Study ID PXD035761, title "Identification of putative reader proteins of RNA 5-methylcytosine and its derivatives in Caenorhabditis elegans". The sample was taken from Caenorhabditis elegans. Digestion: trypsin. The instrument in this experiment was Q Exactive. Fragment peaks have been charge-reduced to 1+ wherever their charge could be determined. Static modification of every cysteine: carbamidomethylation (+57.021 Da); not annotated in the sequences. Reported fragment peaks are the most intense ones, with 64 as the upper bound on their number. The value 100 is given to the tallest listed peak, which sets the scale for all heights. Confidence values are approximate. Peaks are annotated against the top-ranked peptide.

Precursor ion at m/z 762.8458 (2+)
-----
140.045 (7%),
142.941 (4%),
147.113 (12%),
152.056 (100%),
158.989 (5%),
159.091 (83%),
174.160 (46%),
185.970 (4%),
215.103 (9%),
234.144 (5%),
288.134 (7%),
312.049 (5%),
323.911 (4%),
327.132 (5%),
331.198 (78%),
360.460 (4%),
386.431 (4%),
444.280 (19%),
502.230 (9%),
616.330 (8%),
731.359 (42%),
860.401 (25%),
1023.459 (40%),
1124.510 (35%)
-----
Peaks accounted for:
ion	m/z
y1 +K	147.113
y2 +S	234.144
y3 +P	331.198
y4 +L	444.280
y6 +GD	616.330
y7 +N(deam)	731.359
y8 +E	860.401
y9 +Y	1023.459
y10 +T	1124.510
b2 +VD	215.103
b4 +WT	502.230
int. WT	288.134
Imm-W	159.091
Proposed sequence: VDWTYEN(deam)GDLPSK
Conf.: 0.99
Molecular formula: C68H97N15O25
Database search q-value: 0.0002
Species: Caenorhabditis elegans
Observed mass: 1523.677 Da